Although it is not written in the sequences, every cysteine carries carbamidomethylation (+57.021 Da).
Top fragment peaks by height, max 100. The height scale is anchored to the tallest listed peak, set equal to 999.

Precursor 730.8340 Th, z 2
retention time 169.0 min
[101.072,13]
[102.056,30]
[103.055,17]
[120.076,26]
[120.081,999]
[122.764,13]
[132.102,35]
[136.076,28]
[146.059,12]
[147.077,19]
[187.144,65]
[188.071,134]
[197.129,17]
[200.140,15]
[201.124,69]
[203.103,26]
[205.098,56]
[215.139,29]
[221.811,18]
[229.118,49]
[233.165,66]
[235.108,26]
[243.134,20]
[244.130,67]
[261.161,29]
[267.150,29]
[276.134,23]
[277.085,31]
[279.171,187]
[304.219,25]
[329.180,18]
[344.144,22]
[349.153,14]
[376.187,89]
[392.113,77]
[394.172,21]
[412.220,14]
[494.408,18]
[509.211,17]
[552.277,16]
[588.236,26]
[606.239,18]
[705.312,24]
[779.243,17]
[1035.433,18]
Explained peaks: 132.102 [y1]; 279.171 [y2]; 215.139 [b2]; 606.239 [b5]; 705.312 [b6]; 1035.433 [b9]; 261.161 [y2-H2O]; 197.129 [b2-H2O]; 588.236 [b5-H2O]; 187.144 [a2]; 201.124 [VE-CO internal]; 229.118 [VE internal]; 235.108 [SF internal]; 277.085 [M(ox)E internal]; 344.144 [EDV internal]; 349.153 [NSF internal]; 392.113 [M(ox)ED internal]; 102.056 [imm. E]; 120.081 [imm. F]
Candidates, best first: {"TLM(ox)EDVENSFFL": "secure, 99%"}
Modified residues: oxidation on M3
Elemental formula: C65H97N13O23S
Calculated mass: 1459.6541 Da
Mass error: -0.4 ppm
Explained intensity: 68%
Bonds covered: 6 of 11
From protein: Palmitoyl-protein thioesterase 1 (PPT1, P50897)
Position in protein: 75-86
Species: Homo sapiens
Observed mass: 1459.653 Da
Cleavage: one end was not made by the enzyme

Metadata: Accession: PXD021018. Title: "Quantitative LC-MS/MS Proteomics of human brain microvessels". The sample was taken from Homo sapiens. The protease used was trypsin. Instrument: Q Exactive HF (fragmentation by HCD).